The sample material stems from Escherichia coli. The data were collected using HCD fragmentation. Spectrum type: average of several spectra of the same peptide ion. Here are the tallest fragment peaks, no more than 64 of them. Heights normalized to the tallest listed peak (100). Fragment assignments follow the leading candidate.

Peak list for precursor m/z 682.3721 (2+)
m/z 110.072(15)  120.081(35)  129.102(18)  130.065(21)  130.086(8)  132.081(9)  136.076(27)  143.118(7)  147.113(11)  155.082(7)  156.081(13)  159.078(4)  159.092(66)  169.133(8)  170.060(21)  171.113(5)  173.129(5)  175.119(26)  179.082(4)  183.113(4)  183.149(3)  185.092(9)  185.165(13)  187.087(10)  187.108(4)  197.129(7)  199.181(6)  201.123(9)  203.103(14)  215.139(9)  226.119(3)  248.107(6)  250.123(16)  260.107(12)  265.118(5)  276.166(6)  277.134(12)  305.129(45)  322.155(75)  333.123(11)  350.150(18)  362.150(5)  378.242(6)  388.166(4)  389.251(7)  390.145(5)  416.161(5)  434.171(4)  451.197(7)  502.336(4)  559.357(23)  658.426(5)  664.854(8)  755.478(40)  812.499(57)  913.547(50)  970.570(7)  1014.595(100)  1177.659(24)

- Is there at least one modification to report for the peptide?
  No, there is none to report.

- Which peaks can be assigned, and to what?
  m/z 175.119: y1 +R
m/z 276.166: y2 +T
m/z 389.251: y3 +L
m/z 502.336: y4 +L
m/z 559.357: y5 +G
m/z 658.426: y6 +V
m/z 755.478: y7 +P
m/z 378.242: y7^2
m/z 812.499: y8 +G
m/z 913.547: y9 +T
m/z 1014.595: y10 +T
m/z 1177.659: y11 +Y
m/z 350.150: b2 +WY
m/z 451.197: b3 +T
m/z 322.155: a2
m/z 143.118: GL-28 internal
m/z 155.082: GP internal
m/z 159.078: TG internal
m/z 169.133: PV-28 internal
m/z 171.113: GL internal
m/z 185.092: TT-18 internal
m/z 197.129: PV internal
m/z 203.103: TT internal
m/z 215.139: LT internal
m/z 265.118: YT internal
m/z 136.076: imm. Y
m/z 159.092: imm. W

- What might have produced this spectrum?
  WYTTGPVGLLTR
Confidence: firm, 99%
Alternatives: none in contention